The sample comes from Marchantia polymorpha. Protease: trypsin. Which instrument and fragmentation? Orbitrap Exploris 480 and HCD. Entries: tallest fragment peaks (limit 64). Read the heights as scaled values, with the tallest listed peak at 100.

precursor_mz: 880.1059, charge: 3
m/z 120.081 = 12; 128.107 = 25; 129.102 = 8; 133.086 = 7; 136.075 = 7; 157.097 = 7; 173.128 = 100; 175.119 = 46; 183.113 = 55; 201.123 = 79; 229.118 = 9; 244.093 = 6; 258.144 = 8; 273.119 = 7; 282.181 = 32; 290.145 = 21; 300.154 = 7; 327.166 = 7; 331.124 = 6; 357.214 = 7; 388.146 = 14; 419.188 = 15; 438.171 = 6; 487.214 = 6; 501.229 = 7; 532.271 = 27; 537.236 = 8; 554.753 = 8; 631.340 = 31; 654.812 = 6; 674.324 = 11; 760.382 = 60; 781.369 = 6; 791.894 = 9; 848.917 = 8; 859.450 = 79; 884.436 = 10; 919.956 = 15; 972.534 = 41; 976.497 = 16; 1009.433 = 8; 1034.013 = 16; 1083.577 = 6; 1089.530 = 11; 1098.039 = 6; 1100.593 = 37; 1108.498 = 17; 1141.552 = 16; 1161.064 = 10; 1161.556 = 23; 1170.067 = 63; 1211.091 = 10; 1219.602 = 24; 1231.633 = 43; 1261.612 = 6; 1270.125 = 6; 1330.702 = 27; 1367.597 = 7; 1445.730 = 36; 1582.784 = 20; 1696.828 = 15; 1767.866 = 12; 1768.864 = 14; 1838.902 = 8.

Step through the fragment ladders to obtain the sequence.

Precursor at m/z 880.1059 and 3+, hence neutral mass 2637.296 Da.

Beginning at water plus a proton (19.018), read the y ions from the C-terminus:
y1 175.119: +156.101 = R
y2 290.145: +115.026 = D
y3 419.188: +129.043 = E
y4 532.271: +113.083 = L/I
y5 631.340: +99.069 = V
y6 760.382: +129.042 = E
y7 859.450: +99.068 = V
y8 972.534: +113.084 = L/I
y9 1100.593: +128.059 = Q
y10 1231.633: +131.040 = M
y11 1330.702: +99.069 = V
y12 1445.730: +115.028 = D
y13 1582.784: +137.054 = H
y14 1696.828: +114.044 = N
y15 1767.866: +71.038 = A
y16 1838.902: +71.036 = A
Gap between the last y ion and the whole peptide (MH+): 799.40 = an unassigned stretch

b series (read from the N-terminus; start 1.007, a proton):
b2 201.123: +200.116 = a mass that would fit L/I + S, or T + V
b? 357.214: +156.091 = a mass that would fit R, or G + V

Joining the ladders at b 357.214 and y 1838.902: 443.19 = an unassigned stretch

Putting the steps together: <gap 200.116><gap 156.091><gap 443.19>AANHDVMQLVEVLEDR. This is not a full sequence. Mass does not tell L from I, so L stands for either.

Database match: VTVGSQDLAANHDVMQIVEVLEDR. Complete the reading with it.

- VT: calculated 200.116, observed 200.116
- VG: calculated 156.090, observed 156.091
- SQDL: calculated 443.202, observed 443.19
Peptide mass: 2637.307 Da (calculated).

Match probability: 99%
Ions assigned: {"175.119": "y1", "290.145": "y2", "419.188": "y3", "532.271": "y4", "631.340": "y5", "760.382": "y6", "859.450": "y7", "972.534": "y8", "1100.593": "y9", "1231.633": "y10", "1330.702": "y11", "1445.730": "y12", "1582.784": "y13", "791.894": "y13++", "1696.828": "y14", "848.917": "y14++", "1767.866": "y15", "884.436": "y15++", "1838.902": "y16", "919.956": "y16++", "976.497": "y17++", "1034.013": "y18++", "1098.039": "y19++", "1141.552": "y20++", "1170.067": "y21++", "1219.602": "y22++", "1270.125": "y23++", "201.123": "b2", "357.214": "b4", "654.812": "b13++", "273.119": "y2-NH3", "1089.530": "y19-NH3++", "1161.064": "y21-H2O++", "1161.556": "y21-NH3++", "1211.091": "y22-NH3++", "1261.612": "y23-NH3++", "183.113": "b2-H2O", "282.181": "b3-H2O", "173.128": "a2", "129.102": "VG-CO internal", "157.097": "VG internal", "229.118": "DL internal", "244.093": "QD internal", "258.144": "TVG internal", "300.154": "DLA internal", "331.124": "SQD internal", "388.146": "GSQD internal", "438.171": "ANHD internal", "1768.864": "y15 13C"}